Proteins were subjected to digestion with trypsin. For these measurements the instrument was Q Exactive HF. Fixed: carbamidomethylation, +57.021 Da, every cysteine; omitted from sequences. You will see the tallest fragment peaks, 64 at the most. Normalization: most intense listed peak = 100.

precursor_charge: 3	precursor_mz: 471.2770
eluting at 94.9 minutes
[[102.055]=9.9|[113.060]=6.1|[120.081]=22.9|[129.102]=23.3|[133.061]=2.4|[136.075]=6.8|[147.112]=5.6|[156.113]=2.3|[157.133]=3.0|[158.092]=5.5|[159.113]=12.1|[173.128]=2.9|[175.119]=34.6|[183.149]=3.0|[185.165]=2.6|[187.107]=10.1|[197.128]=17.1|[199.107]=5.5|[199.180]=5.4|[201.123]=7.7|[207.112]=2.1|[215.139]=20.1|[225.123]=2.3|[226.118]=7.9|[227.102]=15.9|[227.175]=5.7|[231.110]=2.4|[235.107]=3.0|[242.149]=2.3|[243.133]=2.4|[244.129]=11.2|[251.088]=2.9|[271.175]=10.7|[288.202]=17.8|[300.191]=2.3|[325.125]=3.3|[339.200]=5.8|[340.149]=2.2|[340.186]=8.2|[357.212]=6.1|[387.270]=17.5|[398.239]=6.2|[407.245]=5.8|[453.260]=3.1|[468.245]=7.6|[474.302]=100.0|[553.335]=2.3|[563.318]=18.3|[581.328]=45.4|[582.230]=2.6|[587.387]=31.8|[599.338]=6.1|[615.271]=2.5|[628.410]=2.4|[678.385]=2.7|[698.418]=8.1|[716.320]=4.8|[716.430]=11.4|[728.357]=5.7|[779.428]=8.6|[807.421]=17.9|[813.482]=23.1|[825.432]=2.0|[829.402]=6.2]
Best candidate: ELDKLPEISVLR
How sure: secure
Calculated monoisotopic mass: 1410.8082 Da; Mass error: +0.7 ppm; Explained intensity: 71%; Backbone bonds with an ion: 8 of 11; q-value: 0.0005; Observed mass: 1410.809 Da; Order not shown by the fragments: E1-L2, D3-L5
Labelled peaks:
102.055,a1
158.092,y1-NH3
159.113,SV-CO internal
173.128,IS-CO internal
175.119,y1
187.107,SV internal
199.107,PE-CO internal
201.123,IS internal
215.139,a2
225.123,b2-H2O
227.102,PE internal
243.133,b2
244.129,DK internal
271.175,y2-NH3
288.202,y2
300.191,ISV internal
340.149,b3-H2O
340.186,b6-NH3 2+
357.212,LDK internal
387.270,y3
398.239,y7-H2O 2+
407.245,y7 2+
468.245,b4-H2O
474.302,y4
581.328,b5-H2O
587.387,y5
599.338,b5
678.385,b6-H2O
698.418,y6-H2O
716.430,y6
807.421,b7-H2O
813.482,y7
825.432,b7